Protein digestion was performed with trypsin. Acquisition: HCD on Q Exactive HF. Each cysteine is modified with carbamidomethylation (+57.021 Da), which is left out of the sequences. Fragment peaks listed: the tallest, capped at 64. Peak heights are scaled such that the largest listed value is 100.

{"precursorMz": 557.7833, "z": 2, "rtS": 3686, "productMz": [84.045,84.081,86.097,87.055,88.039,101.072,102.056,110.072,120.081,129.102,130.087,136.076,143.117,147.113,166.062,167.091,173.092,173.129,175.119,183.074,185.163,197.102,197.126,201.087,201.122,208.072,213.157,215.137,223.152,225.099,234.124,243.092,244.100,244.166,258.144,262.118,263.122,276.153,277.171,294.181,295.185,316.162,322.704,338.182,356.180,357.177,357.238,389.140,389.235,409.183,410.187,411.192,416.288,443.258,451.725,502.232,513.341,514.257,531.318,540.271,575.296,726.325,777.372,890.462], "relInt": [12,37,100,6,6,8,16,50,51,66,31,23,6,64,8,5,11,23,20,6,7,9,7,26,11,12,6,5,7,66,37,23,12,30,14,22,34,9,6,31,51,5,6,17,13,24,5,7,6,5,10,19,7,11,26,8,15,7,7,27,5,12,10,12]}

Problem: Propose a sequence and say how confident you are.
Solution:
* SHLW[Oxidation]ADIEK: 90%

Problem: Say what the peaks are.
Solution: [(84.045, "immonium E-H2O"), (84.081, "immonium K-NH3"), (86.097, "immonium L/I"), (88.039, "immonium D"), (102.056, "immonium E"), (110.072, "immonium H"), (129.102, "y1-H2O"), (130.087, "y1-NH3"), (147.113, "y1"), (197.102, "a2"), (225.099, "b2"), (258.144, "y2-H2O"), (276.153, "y2"), (338.182, "b3"), (389.235, "y3"), (502.232, "internal-LW[Oxidation]AD"), (514.257, "y8²⁺"), (575.296, "y5"), (726.325, "b6"), (777.372, "y6"), (890.462, "y7")]

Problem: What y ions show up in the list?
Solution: y1, y2, y3, y5, y6, y7 and y8.

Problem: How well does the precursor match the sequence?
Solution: A theoretical m/z of 557.7800 puts the error at +5.9 ppm.

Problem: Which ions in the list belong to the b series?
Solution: b2, b3 and b6.